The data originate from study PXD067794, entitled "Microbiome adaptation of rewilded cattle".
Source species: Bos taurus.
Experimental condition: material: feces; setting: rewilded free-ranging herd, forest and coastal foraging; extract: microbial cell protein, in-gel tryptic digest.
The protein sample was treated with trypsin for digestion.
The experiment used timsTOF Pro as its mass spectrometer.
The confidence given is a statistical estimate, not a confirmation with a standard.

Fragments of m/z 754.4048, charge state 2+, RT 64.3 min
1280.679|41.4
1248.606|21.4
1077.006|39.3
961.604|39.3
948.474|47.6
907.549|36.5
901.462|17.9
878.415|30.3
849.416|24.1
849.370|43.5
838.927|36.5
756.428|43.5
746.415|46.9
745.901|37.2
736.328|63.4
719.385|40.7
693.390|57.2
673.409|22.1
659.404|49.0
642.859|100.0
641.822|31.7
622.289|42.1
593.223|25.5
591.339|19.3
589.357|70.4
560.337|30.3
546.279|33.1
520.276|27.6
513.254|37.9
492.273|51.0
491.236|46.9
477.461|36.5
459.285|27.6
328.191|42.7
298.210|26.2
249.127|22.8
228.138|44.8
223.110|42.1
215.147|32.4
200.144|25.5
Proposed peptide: (cam)-GLSYEEIVTQALK
Confidence: tentative, 40%
Measured neutral mass: 1506.795 Da
Peak identities: 228.138: b2; 459.285: y4; 560.337: y5; 659.404: y6; 736.328: b6; 745.901: precursor-NH3²⁺; 948.474: b8; 1248.606: b11; 1280.679: y11